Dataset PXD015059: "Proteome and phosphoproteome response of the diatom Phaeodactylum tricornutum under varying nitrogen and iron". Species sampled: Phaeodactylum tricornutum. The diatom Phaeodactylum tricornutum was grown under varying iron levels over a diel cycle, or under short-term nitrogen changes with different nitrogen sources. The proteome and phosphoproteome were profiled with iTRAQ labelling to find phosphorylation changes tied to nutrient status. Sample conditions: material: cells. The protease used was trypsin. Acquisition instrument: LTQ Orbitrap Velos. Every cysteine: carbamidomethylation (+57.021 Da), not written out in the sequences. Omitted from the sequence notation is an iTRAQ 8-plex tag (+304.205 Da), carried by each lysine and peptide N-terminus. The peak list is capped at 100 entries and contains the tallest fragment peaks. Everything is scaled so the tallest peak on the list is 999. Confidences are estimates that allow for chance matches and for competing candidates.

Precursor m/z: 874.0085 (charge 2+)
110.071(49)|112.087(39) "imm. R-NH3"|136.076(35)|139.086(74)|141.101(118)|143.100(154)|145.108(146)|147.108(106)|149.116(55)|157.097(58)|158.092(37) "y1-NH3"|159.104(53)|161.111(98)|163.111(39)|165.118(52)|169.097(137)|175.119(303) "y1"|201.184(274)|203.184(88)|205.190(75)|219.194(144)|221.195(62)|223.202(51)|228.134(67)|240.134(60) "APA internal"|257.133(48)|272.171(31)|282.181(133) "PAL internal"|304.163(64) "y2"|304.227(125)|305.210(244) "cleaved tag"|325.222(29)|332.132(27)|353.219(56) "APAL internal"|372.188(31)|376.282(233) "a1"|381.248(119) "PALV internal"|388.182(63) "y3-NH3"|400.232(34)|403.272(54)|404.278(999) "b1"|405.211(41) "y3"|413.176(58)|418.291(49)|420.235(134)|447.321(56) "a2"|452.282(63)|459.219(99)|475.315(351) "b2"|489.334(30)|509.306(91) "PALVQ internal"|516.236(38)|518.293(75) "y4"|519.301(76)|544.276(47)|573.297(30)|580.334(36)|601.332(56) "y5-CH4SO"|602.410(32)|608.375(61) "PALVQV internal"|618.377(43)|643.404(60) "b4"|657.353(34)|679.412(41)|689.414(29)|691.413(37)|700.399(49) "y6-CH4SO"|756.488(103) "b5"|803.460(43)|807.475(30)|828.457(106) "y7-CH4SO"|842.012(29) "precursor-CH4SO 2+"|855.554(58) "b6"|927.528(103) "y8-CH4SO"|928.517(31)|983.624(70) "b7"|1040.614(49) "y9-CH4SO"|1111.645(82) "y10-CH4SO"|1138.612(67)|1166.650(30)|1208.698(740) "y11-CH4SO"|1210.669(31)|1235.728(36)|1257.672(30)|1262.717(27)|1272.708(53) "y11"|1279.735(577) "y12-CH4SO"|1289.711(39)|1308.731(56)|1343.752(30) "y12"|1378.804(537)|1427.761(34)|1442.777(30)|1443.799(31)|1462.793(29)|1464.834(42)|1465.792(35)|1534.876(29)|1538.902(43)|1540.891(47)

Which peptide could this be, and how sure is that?
VAPALVQVM(+15.99)LTER
Match confidence: very high

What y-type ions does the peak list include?
y1, y2, y3, y4, y11 and y12.

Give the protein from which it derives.
Uncharacterized protein (PHATRDRAFT_48468, B7G789), residues 371 to 383.

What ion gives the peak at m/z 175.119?
The peak at m/z 175.119 is the ion y1, which here means the last residue (R), charge 1+.